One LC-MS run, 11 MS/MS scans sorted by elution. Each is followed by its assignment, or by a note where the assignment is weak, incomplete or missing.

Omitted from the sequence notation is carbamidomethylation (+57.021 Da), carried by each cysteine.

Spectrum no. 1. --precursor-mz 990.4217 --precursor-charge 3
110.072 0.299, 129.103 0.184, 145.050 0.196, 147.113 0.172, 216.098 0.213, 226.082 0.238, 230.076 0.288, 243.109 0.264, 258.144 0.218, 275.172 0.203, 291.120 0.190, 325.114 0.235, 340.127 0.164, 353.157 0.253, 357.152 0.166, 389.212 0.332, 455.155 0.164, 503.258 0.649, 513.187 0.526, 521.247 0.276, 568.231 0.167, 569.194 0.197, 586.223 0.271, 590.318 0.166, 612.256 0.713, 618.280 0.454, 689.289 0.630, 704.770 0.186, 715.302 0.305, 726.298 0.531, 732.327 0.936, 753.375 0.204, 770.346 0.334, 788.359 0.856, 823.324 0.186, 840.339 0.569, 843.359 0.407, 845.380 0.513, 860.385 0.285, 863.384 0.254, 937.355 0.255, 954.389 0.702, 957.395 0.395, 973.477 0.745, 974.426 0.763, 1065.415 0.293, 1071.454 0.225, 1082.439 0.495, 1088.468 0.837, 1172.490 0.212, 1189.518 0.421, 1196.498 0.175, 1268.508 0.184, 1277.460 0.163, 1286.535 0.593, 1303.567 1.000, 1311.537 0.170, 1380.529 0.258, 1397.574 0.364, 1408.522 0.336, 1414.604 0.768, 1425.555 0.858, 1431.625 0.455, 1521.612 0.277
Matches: {"NTHCVNNNQNDNIQNTNNQNDNNQK": 0.99}
Chemical formula: C112H177N45O49S; Mass error: -1.0 ppm; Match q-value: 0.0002; From protein: Major royal jelly protein 2 (Mrjp2, O77061); Residues: 411-435; Observed mass: 2968.243 Da
Peak identities:
1303.567 y11
732.327 y6
1425.555 b12
1088.468 y9
1414.604 y12-NH3
974.426 y8
612.256 b5
954.389 b8
503.258 y4
1286.535 y11-NH3
840.339 b7
726.298 b6
513.187 b4
1082.439 b9
1431.625 y12
618.280 y5
1189.518 y10
843.359 y7-NH3
957.395 y8-NH3
1408.522 b12-NH3
389.212 y3
715.302 y6-NH3
110.072 Imm-H
1065.415 b9-NH3
230.076 internal ND
860.385 y7
1521.612 b13-NH3
243.109 internal NQ
937.355 b8-NH3
353.157 b3
1071.454 y9-NH3
258.144 y2-NH3
216.098 b2
1172.490 y10-NH3
275.172 y2
823.324 b7-NH3
704.770 b12-NH3++
129.103 y1-H2O
1196.498 b10
147.113 y1
357.152 internal NNQ

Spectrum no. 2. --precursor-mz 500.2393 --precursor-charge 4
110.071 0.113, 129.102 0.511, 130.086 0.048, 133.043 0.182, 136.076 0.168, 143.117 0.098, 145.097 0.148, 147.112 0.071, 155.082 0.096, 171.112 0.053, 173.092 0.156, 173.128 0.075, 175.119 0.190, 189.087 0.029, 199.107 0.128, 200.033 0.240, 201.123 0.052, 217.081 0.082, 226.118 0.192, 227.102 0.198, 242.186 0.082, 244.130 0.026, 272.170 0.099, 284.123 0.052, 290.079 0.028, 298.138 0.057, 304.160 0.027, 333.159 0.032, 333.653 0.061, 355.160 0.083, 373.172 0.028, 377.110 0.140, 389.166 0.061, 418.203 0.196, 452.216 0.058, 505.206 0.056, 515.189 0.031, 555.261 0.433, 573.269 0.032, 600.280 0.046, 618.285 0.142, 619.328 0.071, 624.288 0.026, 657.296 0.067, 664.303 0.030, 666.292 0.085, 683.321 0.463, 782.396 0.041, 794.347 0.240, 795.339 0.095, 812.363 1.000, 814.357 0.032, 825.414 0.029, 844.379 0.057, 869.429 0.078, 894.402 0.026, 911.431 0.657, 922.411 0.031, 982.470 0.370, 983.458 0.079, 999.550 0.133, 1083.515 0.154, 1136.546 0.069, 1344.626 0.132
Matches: {"LKSECPEATAVEQHNER": 0.98}
Chemical formula: C81H132N26O31S; Mass error: +0.4 ppm; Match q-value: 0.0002; From protein: Apolipophorins (LOC408961, A0A7M7SQ18); Residues: 2970-2986; Observed mass: 1996.928 Da
Peak identities:
812.363 y6
911.431 y7
683.321 y5
555.261 y4
982.470 y8
794.347 y6-H2O
227.102 internal PE
418.203 y3
226.118 internal ATA-H2O
175.119 y1
133.043 Imm-C(cam)
173.092 internal AT
1083.515 y9
145.097 internal AT-CO
618.285 b5
377.110 internal SEC
199.107 internal PE-CO
110.071 Imm-H
143.117 internal AV-CO
155.082 internal AT-H2O
795.339 y6-NH3
666.292 y5-NH3
242.186 b2
217.081 internal SE
1136.546 y10-H2O
333.653 y5-NH3++
844.379 b7
298.138 internal PEA
505.206 internal KSEC
171.112 internal AV
600.280 b5-H2O
333.159 y5-H2O++
189.087 internal SE-CO
290.079 internal EC
373.172 internal EATA
304.160 y2
894.402 y7-NH3
244.130 internal ATA

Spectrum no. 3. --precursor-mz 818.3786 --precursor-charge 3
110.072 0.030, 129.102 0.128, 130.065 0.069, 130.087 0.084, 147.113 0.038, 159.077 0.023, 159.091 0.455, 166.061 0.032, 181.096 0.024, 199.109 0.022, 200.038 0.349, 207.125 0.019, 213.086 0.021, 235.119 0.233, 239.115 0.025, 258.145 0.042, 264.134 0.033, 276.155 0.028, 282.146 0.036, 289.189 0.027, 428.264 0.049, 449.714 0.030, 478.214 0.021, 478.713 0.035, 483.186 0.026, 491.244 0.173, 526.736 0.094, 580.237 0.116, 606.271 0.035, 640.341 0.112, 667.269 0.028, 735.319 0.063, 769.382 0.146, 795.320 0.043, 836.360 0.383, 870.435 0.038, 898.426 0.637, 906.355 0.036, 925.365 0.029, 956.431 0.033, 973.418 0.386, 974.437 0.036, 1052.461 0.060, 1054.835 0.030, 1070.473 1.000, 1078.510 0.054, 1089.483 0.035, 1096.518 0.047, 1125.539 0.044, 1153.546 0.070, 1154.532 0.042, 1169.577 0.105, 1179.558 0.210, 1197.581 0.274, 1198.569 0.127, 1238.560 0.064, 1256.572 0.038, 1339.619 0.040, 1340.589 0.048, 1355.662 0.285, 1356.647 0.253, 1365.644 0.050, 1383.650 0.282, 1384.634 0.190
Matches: {"GTLRPDEEPTTWPHTEDSQEK": 0.99}
Chemical formula: C104H157N29O40; Mass error: -0.1 ppm; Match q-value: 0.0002; From protein: ATP synthase subunit d, mitochondrial (LOC410557, A0A7M7GTN2); Residues: 141-161; Observed mass: 2452.114 Da
Peak identities:
1070.473 y9
898.426 b8
159.091 Imm-W
973.418 y8
836.360 y7
1355.662 a12
1383.650 b12
1197.581 b11
235.119 internal PH
1179.558 b11-H2O
491.244 y4
769.382 b7
129.102 y1-H2O
580.237 internal PHTED
640.341 b6
1169.577 a11
526.736 y9-H2O++
130.087 y1-NH3
130.065 y2-NH3++
735.319 y6
1052.461 y9-H2O
1078.510 b10-H2O
1365.644 b12-H2O
428.264 b4
1340.589 y11-NH3
1096.518 b10
258.145 y2-H2O
870.435 a8
147.113 y1
1089.483 b19++
606.271 y5
449.714 b8++
110.072 Imm-H
276.155 y2
667.269 internal PHTEDS
483.186 internal HTED
239.115 internal HT
181.096 internal PT-H2O
159.077 b2
199.109 internal PT
213.086 internal PD
478.214 y8-H2O++
207.125 internal PH-CO

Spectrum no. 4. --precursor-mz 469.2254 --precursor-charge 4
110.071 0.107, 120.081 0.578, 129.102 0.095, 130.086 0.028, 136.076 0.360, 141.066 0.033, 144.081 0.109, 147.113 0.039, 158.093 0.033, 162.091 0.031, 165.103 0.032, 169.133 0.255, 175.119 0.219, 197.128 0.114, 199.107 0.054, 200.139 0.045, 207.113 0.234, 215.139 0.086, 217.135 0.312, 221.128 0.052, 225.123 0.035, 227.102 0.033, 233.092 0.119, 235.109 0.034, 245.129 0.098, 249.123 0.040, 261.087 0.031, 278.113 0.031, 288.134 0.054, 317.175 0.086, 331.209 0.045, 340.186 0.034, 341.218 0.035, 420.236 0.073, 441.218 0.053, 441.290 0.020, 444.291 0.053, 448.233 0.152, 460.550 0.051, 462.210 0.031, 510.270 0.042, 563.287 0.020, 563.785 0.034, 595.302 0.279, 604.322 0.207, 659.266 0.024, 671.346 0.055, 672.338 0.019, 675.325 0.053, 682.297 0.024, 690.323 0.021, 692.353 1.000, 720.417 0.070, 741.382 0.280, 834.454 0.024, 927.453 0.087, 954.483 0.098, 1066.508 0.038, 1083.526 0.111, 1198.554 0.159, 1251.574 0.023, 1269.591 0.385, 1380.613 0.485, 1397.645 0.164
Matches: {"ELSFQADEDRKNHER": 0.99}
Chemical formula: C77H120N26O29; Mass error: +0.6 ppm; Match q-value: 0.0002; From protein: Myosin heavy chain, muscle isoform X13 (LOC409843, A0A7M7IMM0); Residues: 1853-1867; Observed mass: 1872.872 Da
Peak identities:
120.081 Imm-F
1380.613 y11-NH3
1269.591 y10
175.119 y1
1397.645 y11
1198.554 y9
1083.526 y8
110.071 Imm-H
954.483 y7
215.139 a2
420.236 y6++
441.218 y3
1066.508 y8-NH3
225.123 b2-H2O
158.093 y1-NH3
1251.574 y10-H2O
690.323 y11-H2O++
Further peaks fit a co-eluting peptide: YNPTWHCIVGR (3+, m/z 468.23): b2 278.113, y3 331.209, y4 444.291, y5 604.322, y6 741.382, y7 927.453

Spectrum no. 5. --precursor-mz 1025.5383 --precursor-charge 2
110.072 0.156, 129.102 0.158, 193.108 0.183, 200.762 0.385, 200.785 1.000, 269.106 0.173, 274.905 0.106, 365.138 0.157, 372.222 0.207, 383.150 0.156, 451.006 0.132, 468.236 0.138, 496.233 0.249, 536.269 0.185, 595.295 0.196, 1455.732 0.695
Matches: {"HMNIVPLTTNEVIDTPQK": 0.90}
Chemical formula: C89H148N24O29S; Mass error: +2.7 ppm; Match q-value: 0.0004; From protein: Basement membrane-specific heparan sulfate proteoglycan core protein isoform X32 (LOC409722, A0A7M7MMJ1); Residues: 2796-2813; Observed mass: 2049.062 Da
Peak identities:
496.233 b4
372.222 y3
595.295 b5
269.106 b2
129.102 y1-H2O
365.138 b3-H2O
383.150 b3
110.072 Imm-H
468.236 a4

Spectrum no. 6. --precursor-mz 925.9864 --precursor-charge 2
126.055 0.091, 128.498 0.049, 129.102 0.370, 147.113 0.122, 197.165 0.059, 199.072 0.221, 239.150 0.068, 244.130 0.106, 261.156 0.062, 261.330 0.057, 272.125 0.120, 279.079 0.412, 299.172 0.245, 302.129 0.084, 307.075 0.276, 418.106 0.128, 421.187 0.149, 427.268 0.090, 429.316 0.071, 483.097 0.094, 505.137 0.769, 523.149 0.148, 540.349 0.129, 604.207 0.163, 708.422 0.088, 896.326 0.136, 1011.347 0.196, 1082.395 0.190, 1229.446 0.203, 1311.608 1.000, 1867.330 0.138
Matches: {"KQGLLPLTFANAGDYDK": 0.60}
Observed mass: 1849.958 Da
Peak identities:
1311.608 y12
129.102 y1-H2O
299.172 internal QGL
540.349 b5
147.113 y1
244.130 y2-H2O
427.268 b4
239.150 b2-H2O

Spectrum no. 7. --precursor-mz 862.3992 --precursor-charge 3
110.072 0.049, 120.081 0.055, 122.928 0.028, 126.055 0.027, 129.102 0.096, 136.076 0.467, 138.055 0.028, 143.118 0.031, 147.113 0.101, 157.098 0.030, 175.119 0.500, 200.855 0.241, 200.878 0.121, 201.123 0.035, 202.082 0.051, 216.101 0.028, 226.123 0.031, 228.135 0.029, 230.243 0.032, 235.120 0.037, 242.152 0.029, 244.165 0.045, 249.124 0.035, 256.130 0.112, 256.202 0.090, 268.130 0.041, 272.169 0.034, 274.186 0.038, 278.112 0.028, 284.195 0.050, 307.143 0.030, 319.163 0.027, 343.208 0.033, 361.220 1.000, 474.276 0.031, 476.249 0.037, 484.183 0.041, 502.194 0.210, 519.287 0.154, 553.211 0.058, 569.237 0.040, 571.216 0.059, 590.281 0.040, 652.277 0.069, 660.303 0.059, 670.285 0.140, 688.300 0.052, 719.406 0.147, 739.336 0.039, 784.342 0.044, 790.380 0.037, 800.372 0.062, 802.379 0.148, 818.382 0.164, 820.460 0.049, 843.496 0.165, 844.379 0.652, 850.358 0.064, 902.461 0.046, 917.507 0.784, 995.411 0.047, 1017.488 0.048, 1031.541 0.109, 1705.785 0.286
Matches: {"SPTFTSNDYYYNTNPTSLSSGLR": 0.90}
Chemical formula: C113H165N29O41; Mass error: +1.5 ppm; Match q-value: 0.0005; From protein: Uncharacterized protein LOC727578 isoform X1 (727578, A0A7M7G0K4); Residues: 170-192; Observed mass: 2584.176 Da
Peak identities:
917.507 y9
175.119 y1
136.076 Imm-Y
519.287 y5
719.406 y7
1031.541 y10
850.358 b8
120.081 Imm-F
820.460 y8
995.411 b9-H2O
268.130 b3-H2O
157.098 a2

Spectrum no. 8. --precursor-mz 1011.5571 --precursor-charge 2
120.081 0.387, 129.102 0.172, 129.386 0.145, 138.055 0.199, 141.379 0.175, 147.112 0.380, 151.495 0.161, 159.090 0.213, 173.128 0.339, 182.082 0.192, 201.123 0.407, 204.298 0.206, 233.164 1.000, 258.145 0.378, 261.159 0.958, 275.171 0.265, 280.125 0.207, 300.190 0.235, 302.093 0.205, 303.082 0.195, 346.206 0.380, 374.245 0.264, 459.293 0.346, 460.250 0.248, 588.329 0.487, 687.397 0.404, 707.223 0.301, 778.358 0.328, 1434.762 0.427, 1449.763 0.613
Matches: {"FILAGAGGVNHNALVELAQK": 0.90}
Chemical formula: C91H148N26O26; Mass error: -3.0 ppm; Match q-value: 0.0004; From protein: Mitochondrial-processing peptidase subunit beta (LOC410022, A0A7M7R5Y6); Residues: 226-245; Observed mass: 2021.100 Da
Peak identities:
233.164 a2
261.159 b2
1449.763 y14
588.329 y5
1434.762 b15
687.397 y6
120.081 Imm-F
147.112 y1
346.206 y3
258.145 y2-NH3
459.293 y4
275.171 y2
374.245 b3
129.102 y1-H2O

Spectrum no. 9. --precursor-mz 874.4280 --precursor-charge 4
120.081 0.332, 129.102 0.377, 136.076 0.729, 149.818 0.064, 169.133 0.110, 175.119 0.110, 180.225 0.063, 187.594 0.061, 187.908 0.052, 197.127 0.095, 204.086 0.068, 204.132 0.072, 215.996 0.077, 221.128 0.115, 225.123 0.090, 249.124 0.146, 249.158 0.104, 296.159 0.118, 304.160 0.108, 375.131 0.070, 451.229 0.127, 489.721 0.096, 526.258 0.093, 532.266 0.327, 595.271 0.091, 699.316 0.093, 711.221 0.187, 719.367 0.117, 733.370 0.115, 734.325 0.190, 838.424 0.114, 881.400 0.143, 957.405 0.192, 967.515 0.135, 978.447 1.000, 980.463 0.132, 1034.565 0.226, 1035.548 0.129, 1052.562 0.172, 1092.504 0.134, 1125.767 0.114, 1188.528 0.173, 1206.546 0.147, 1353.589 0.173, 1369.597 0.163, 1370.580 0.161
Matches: {"TSKPLPTVNNPESTGNLVYIYNNPFSDVEER": 0.90}
Chemical formula: C154H236N40O53; Mass error: -4.9 ppm; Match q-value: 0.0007; From protein: Vitellogenin (Vg, G5D3W1); Residues: 15-45; Observed mass: 3493.683 Da
Peak identities:
978.447 y8
136.076 Imm-Y
120.081 Imm-F
532.266 y4
1034.565 b10-H2O
734.325 y6
1188.528 y10-H2O
1052.562 b10
1369.597 y11
1206.546 y10
881.400 y7
1092.504 y9
1035.548 b10-NH3
175.119 y1
304.160 y2
489.721 y8++
526.258 internal PTVNN
595.271 y10-NH3++

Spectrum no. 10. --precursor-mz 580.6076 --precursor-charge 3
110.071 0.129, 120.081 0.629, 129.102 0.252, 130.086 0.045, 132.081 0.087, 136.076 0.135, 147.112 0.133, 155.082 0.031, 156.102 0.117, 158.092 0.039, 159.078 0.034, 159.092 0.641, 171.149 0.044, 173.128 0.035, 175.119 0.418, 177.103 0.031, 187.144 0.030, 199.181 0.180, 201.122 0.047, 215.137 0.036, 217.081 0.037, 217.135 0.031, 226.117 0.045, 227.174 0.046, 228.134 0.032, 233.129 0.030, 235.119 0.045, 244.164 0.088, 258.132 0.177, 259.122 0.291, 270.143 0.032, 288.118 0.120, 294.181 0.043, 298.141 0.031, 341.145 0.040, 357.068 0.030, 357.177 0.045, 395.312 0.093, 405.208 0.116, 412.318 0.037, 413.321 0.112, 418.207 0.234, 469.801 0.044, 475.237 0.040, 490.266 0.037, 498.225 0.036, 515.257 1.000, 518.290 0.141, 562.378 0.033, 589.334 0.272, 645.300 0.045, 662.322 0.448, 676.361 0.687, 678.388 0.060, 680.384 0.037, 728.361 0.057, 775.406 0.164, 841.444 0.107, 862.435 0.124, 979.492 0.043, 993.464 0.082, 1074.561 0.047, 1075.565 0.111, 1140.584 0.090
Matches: {"SSLSEGWSMIFPGADR": 0.90}
Chemical formula: C76H114N20O25S; Mass error: +1.4 ppm; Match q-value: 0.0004; From protein: GTP cyclohydrolase 1 (LOC552075, A0A7M7RCS3); Residues: 227-242; Observed mass: 1738.801 Da
Peak identities:
515.257 y5
159.092 Imm-W
120.081 Imm-F
662.322 y6
175.119 y1
418.207 y4
258.132 y5++
775.406 y7
993.464 y9
201.122 internal SL
645.300 y6-NH3
357.177 b4-H2O
226.117 internal PGA
341.145 internal PGAD
158.092 y1-NH3
217.081 internal SE
498.225 y5-NH3
173.128 internal SL-CO
270.143 b3-H2O
155.082 internal PG

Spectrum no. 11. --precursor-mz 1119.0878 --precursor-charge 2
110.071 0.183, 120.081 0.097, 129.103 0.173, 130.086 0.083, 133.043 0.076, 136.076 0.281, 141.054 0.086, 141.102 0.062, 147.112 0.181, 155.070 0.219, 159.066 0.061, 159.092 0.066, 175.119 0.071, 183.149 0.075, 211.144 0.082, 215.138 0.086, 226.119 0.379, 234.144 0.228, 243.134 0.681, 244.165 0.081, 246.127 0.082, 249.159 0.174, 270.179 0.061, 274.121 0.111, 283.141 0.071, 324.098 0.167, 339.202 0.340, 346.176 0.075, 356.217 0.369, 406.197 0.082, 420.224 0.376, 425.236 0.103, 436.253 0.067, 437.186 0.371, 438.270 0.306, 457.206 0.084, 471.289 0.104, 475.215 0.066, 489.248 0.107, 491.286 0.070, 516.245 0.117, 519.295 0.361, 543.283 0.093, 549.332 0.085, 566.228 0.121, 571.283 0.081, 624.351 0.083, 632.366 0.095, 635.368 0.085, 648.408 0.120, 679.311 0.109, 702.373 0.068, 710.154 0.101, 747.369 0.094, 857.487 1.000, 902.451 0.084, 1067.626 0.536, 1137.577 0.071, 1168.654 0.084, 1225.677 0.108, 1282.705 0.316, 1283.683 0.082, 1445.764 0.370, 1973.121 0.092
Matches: {"IELYCIYGGTPLPQIVWSK": 0.99}
Chemical formula: C106H161N23O28S; Mass error: +0.4 ppm; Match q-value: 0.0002; From protein: Neuroglian isoform X1 (411829, A0A7M7MKH7); Residues: 258-276; Observed mass: 2236.161 Da
Peak identities:
857.487 y7
243.134 b2
1067.626 y9
226.119 internal PQ
420.224 y3
437.186 internal LYC
1445.764 y13
356.217 b3
519.295 y4
339.202 internal LPQ
1282.705 y12
438.270 internal PQIV
136.076 Imm-Y
234.144 y2
147.112 y1
129.103 y1-H2O
324.098 internal YC
566.228 internal ELYC
648.408 internal PLPQIV
274.121 internal CI
679.311 b5
1225.677 y11
632.366 y5
215.138 a2
1168.654 y10
624.351 internal PQIVW
130.086 y1-NH3
211.144 internal PL
246.127 internal CI-CO
406.197 internal ELY
133.043 Imm-C(cam)
183.149 internal PL-CO
436.253 internal PLPQ
159.092 Imm-W

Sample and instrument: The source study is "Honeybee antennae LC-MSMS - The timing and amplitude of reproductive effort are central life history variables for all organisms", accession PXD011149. Species sampled: Apis mellifera. Protease: trypsin. Spectrometer: Q Exactive.